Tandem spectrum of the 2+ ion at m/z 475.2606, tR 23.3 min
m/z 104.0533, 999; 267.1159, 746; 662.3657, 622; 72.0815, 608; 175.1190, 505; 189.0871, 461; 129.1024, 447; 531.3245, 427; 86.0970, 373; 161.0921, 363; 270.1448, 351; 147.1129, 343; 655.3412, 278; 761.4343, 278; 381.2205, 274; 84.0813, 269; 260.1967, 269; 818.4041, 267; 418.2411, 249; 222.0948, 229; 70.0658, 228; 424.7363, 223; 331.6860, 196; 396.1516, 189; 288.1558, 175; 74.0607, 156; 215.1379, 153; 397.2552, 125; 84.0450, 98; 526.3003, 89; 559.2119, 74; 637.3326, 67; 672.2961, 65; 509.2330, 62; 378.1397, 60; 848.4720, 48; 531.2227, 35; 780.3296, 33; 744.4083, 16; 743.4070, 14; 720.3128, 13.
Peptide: TSVMLKDR, almost certain, 99%
Modified residues: none
Monoisotopic mass: 948.5063 Da
Error: +0.4 ppm
Matched intensity: 63%
Bond coverage: 6 of 7
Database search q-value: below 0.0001
Protein: Telomeric repeat-binding factor 1 (Terf1, P70371)
Species: Mus musculus
Measured neutral mass: 948.507 Da
Stretches of unproven order: K6-D7
Peak labels:
- imm. V, 72.0815
- a1, 74.0607
- imm. K-NH3, 84.0813
- imm. L/I, 86.0970
- imm. M, 104.0533
- a2, 161.0921
- y1, 175.1190
- b2, 189.0871
- b3-H2O, 270.1448
- b3, 288.1558
- y5(2+), 331.6860
- y6(2+), 381.2205
- y3, 418.2411
- y7(2+), 424.7363
- y4, 531.3245
- y5, 662.3657
- y6-NH3, 744.4083
- y6, 761.4343
- y7, 848.4720
Probably co-isolated: MYEEHLK, charge 2, m/z 475.23; its peaks: y1 147.1129, y2 260.1967, y3 397.2552, y4 526.3003, y5 655.3412, y6 818.4041

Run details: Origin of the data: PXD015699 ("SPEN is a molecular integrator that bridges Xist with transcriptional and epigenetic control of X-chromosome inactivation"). The sample was obtained from Mus musculus. Experimental condition: material: nuclear extract; extract: GFP-trap immunoprecipitate. Enzyme: trypsin. For these measurements the instrument was Q Exactive HF-X and fragmentation was done by HCD.